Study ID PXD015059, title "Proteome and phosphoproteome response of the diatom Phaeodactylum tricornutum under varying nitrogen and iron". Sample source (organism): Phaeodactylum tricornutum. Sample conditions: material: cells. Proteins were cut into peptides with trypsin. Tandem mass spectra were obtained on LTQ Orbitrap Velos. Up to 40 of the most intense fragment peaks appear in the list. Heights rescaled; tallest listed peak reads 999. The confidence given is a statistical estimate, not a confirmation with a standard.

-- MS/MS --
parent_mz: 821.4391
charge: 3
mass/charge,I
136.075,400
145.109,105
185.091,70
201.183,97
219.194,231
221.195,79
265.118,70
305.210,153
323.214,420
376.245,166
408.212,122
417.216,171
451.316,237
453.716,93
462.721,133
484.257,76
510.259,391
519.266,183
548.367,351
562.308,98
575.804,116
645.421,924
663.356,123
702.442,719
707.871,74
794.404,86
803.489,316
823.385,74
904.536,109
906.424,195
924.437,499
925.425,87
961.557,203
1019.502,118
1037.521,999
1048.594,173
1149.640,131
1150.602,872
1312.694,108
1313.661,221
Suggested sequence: (+304.21)-AGETC(+57.02)TLIYTSGTTGPPK(+304.21) 99%
Chemical formula: C93[13C]14H176N26[15N]2O35S
Calculated monoisotopic mass: 2461.2984 Da
Taxon: Phaeodactylum tricornutum
Neutral mass: 2461.295 Da
Residues whose order the peaks leave open: G2-E3
Fragment matches: 136.08 imm(Y), 265.12 int. YT, 305.21 cleaved tag, 323.21 y3++, 376.25 b1, 451.32 y1, 548.37 y2, 562.31 b3, 645.42 y3, 663.36 b4, 702.44 y4, 803.49 y5, 823.39 b5, 904.54 y6, 906.42 b6-H2O, 924.44 b6, 961.56 y7, 1019.50 b7-H2O, 1037.52 b7, 1048.59 y8, 1149.64 y9, 1150.60 b8, 1312.69 y10, 1313.66 b9